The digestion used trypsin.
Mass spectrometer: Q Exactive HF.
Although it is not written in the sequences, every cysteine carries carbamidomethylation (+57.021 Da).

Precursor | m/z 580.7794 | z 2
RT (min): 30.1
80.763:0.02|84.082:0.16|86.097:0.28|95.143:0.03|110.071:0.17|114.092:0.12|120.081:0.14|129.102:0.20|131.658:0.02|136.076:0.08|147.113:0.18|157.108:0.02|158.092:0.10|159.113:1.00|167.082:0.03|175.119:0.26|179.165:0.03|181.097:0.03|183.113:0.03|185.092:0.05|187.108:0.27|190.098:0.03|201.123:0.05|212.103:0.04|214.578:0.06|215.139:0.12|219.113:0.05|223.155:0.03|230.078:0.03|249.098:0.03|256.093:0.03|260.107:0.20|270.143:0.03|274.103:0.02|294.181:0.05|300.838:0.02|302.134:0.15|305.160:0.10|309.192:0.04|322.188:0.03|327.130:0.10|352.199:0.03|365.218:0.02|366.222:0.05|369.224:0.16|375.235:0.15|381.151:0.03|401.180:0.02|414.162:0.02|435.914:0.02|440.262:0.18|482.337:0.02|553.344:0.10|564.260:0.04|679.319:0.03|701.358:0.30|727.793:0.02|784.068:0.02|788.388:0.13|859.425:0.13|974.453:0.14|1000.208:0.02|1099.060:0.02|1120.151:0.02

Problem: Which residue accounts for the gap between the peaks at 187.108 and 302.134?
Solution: The residue matching the gap of 115.026 is aspartate (D), residue mass 115.027.

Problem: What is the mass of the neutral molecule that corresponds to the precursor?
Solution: (m/z − 1.00728) × 2 = 1159.544 Da.

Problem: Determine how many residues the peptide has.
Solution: Residues: 11.

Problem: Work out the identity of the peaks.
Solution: 157.108 (y(1)-H2O), 158.092 (y(1)-NH3), 159.113 (a(2)), 167.082 (int(SP-H2O)), 175.119 (y(1)), 183.113 (int(VT-H2O)), 185.092 (int(SP)), 187.108 (b(2)), 201.123 (int(VT)), 212.103 (int(PN)), 230.078 (int(ND)), 256.093 (int(DAS-H2O)), 274.103 (int(DAS)), 302.134 (b(3)), 327.130 (int(PND)), 375.235 (y(3)), 414.162 (int(SPND)), 701.358 (y(6)), 788.388 (y(7)), 859.425 (y(8)), 974.453 (y(9))

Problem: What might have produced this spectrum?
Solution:
1. SVDASPNDVTR	very high

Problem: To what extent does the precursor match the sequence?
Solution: The calculated m/z comes out at 580.7807, for an error of -2.3 ppm.

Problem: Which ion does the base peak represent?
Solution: The ion a(2) gives the peak at m/z 159.113; it corresponds to the first 2 residues (SV), charge 1+, minus CO.